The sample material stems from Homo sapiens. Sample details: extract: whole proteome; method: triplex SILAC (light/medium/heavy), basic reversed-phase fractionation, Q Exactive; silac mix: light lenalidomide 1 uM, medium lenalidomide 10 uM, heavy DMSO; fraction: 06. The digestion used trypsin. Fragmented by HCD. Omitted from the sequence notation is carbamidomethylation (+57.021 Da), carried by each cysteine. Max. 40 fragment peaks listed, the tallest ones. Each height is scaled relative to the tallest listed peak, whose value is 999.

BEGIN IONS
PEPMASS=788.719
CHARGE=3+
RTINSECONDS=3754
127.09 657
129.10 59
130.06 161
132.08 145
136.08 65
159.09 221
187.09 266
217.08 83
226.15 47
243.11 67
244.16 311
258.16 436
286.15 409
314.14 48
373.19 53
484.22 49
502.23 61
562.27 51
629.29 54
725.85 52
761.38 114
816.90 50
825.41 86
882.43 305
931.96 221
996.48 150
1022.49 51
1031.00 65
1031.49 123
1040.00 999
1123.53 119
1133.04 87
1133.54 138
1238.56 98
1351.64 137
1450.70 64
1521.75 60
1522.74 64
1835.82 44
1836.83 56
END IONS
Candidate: VWSEVNQAVLDYENRESTPK (high, 99%)
Modifications: none
Elemental formula: C103H158N28O36
Calculated mass: 2363.1394 Da
Intensity explained: 77%
Bond coverage: 12 of 19
Source protein: Glucose-induced degradation protein 8 homolog (GID8, Q9NWU2)
Species: Homo sapiens
Measured neutral mass: 2363.135 Da
Peak assignments:
  129.10 y1-H2O
  136.08 imm Y
  159.09 imm W
  217.08 int SE
  226.15 y2-H2O
  243.11 int NQ
  244.16 y2
  258.16 a2
  286.15 b2
  314.14 int NQA
  373.19 b3
  484.22 b4-H2O
  502.23 b4
  562.27 y9 2+
  725.85 y12 2+
  761.38 y13 2+
  816.90 y14-NH3 2+
  825.41 y14 2+
  882.43 y15 2+
  931.96 y16 2+
  996.48 y17 2+
  1031.00 y18-H2O 2+
  1031.49 y18-NH3 2+
  1040.00 y18 2+
  1123.53 y9
  1133.04 y19 2+
  1133.54 y19 2+ isotope
  1238.56 y10
  1351.64 y11
  1450.70 y12
  1521.75 y13
  1522.74 y13 isotope